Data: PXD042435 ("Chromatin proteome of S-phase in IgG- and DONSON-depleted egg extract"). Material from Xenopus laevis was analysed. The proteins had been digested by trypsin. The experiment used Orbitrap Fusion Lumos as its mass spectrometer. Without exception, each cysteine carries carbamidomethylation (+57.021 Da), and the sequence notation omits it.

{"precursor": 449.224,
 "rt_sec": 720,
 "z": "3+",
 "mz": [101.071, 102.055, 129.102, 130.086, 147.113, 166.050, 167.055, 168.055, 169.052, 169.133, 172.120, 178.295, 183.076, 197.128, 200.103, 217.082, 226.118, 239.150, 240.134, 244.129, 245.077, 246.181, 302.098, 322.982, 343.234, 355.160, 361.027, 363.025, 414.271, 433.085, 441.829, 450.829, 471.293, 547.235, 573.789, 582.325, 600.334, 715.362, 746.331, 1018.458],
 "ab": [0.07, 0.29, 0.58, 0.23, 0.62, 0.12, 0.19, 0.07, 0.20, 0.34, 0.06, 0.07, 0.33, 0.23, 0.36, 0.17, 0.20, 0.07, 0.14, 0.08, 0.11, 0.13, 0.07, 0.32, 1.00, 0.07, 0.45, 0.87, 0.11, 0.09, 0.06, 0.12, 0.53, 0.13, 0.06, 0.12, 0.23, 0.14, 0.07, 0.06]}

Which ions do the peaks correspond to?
[(147.11, "y1 +K"), (246.18, "y2 +V"), (343.23, "y3 +P"), (172.12, "y3^2"), (414.27, "y4 +A"), (471.29, "y5 +G"), (600.33, "y6 +E"), (715.36, "y7 +D"), (573.79, "y11^2"), (200.10, "b2 +AQ"), (746.33, "b7"), (129.10, "y1-H2O"), (130.09, "y1-NH3"), (582.33, "y6-H2O"), (183.08, "b2-NH3"), (169.13, "PV-CO internal"), (197.13, "PV internal"), (217.08, "TD internal"), (226.12, "GAP internal"), (244.13, "KD internal"), (245.08, "DE internal"), (302.10, "DEG internal"), (355.16, "EGAP internal"), (101.07, "immonium Q"), (102.06, "immonium E")]

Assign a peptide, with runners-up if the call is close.
1) AQKDSTDEGAPVK (99%)

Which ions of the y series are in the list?
y1, y2, y3, y4, y5, y6, y7 and y11.

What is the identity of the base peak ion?
The signal at m/z 343.234 is annotated y3: the last 3 residues (PVK), charge 1+.